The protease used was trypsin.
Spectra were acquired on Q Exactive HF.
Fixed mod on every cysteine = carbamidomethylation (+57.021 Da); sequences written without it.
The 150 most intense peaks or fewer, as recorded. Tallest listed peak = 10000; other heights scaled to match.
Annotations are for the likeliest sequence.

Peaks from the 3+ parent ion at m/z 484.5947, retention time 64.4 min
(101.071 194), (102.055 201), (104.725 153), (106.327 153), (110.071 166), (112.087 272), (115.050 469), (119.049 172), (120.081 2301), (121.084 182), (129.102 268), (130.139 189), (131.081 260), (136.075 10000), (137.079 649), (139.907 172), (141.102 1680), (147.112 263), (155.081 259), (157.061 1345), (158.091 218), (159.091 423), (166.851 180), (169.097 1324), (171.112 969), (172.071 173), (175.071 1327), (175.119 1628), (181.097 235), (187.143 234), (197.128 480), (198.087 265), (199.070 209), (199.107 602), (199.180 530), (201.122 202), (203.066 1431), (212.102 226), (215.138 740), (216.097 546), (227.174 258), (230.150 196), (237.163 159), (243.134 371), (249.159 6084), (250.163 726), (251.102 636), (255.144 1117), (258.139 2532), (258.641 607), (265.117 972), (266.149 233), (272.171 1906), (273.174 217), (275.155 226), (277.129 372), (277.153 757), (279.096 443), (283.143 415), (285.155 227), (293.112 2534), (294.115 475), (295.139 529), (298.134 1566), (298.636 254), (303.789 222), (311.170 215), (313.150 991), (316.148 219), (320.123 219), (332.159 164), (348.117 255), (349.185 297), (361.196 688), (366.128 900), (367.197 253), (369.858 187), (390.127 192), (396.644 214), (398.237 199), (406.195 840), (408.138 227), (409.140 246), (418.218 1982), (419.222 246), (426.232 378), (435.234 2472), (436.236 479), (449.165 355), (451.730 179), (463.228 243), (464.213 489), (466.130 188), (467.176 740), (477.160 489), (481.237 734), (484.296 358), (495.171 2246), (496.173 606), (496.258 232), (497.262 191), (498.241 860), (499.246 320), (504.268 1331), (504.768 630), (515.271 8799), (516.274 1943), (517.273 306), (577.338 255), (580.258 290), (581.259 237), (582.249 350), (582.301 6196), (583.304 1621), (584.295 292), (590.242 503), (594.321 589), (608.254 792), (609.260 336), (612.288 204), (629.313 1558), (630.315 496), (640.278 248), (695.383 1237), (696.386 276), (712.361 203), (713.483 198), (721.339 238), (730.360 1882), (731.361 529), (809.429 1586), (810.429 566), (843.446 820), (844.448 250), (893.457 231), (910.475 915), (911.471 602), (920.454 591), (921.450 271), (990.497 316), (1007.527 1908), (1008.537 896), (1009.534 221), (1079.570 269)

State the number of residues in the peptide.
Residues: 12.

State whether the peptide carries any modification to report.
None.

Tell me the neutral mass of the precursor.
Computed: 1450.762 Da. Method: (m/z − 1.00728) × 3.

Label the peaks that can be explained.
* 175.119 = y1 +R
* 272.171 = y2 +P
* 435.234 = y3 +Y
* 582.301 = y4 +F
* 695.383 = y5 +I
* 809.429 = y6 +N
* 910.475 = y7 +T
* 1007.527 = y8 +P
* 504.268 = y8++
* 277.153 = b2 +YI
* 158.091 = y1-NH3
* 255.144 = y2-NH3
* 283.143 = y4-NH3++
* 990.497 = y8-NH3
* 249.159 = a2
* 141.102 = internal-PA-CO
* 169.097 = internal-PA
* 171.112 = internal-PT-CO
* 181.097 = internal-PT-H2O
* 198.087 = internal-TN-H2O
* 199.107 = internal-PT
* 216.097 = internal-TN
* 266.149 = internal-PAP
* 295.139 = internal-PTN-H2O
* 313.150 = internal-PTN
* 367.197 = internal-PAPT
* 426.232 = internal-PTNI
* 481.237 = internal-PAPTN
* 594.321 = internal-PAPTNI
* 112.087 = immonium R-NH3
* 120.081 = immonium F
* 136.075 = immonium Y
* 121.084 = immonium F iso1
* 137.079 = immonium Y iso1
* 250.163 = a2 iso1
* 273.174 = y2 iso1
* 436.236 = y3 iso1
* 504.768 = y8++ iso1
* 583.304 = y4 iso1
* 696.386 = y5 iso1
* 810.429 = y6 iso1
* 911.471 = y7 iso1
* 1008.537 = y8 iso1
* 1009.534 = y8 iso2

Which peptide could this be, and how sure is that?
YIPAPTNIFYPR (confident, 99%)

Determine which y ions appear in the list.
y1, y2, y3, y4, y5, y6, y7 and y8.